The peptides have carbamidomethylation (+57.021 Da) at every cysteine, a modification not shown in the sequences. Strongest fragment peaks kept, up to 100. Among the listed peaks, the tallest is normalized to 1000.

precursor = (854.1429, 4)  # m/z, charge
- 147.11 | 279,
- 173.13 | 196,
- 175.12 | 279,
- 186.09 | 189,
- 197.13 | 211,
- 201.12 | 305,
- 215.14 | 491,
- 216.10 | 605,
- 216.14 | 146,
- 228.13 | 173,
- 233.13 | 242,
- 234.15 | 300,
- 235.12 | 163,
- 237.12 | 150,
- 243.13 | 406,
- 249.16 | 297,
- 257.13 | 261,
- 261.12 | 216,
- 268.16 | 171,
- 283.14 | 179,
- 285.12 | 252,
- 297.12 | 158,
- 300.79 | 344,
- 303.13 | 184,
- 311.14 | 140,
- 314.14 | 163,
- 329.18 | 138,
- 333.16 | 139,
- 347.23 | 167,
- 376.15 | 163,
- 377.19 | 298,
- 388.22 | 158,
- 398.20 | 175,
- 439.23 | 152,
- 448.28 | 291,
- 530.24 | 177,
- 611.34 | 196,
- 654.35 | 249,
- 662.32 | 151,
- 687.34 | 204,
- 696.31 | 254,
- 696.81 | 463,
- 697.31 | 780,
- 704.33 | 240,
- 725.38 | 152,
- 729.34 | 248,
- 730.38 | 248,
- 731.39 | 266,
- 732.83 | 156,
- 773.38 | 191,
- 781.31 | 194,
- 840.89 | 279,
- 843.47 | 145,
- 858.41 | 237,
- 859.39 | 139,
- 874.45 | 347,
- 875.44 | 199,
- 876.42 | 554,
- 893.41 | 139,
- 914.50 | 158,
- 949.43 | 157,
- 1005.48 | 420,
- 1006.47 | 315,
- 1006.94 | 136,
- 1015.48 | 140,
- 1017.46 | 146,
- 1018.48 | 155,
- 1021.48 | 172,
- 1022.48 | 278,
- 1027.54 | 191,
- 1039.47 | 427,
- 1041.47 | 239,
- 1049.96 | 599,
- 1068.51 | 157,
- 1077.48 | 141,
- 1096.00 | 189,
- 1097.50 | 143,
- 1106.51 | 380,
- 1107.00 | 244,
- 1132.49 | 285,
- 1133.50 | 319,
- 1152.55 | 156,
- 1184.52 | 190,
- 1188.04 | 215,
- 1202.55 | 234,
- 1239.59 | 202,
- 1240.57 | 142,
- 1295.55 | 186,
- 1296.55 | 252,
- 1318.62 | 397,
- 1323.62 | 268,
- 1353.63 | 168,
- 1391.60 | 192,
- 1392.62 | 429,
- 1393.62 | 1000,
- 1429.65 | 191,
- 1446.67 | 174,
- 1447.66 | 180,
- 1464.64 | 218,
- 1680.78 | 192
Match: SQSIQGQFYYISDDTPHQSYDDLNYTLSK
Reliability: 0.99
Mods: none
Chemical formula: C151H217N37O54
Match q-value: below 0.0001
Order not fixed by the main ion series: S1-Q2, I4-Q7, S12-T15, P16-H17, S19-Y20, D21-L23
Ion assignments: 147.11: y(1); 234.15: y(2); 347.23: y(3); 448.28: y(4); 611.34: y(5); 725.38: y(6); 1068.51: y(9); 1318.62: y(11); 1446.67: y(12); 1680.78: y(14); 840.89: y(14)²⁺; 1049.96: y(18)²⁺; 1106.51: y(19)²⁺; 1188.04: y(20)²⁺; 216.10: b(2); 303.13: b(3); 729.34: b(7); 876.42: b(8); 1039.47: b(9); 1202.55: b(10); 1429.65: y(12)-NH3; 1097.50: y(19)-H2O²⁺; 285.12: b(3)-H2O; 398.20: b(4)-H2O; 858.41: b(8)-H2O; 859.39: b(8)-NH3; 1021.48: b(9)-H2O; 1184.52: b(10)-H2O; 1393.62: b(24)-NH3²⁺; 314.14: internal QGQ; 329.18: internal QSI; 333.16: internal GQF

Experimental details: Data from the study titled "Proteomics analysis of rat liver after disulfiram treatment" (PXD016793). Sample origin: Rattus norvegicus. Digest: trypsin. Spectra were acquired by HCD fragmentation; the instrument was Q Exactive.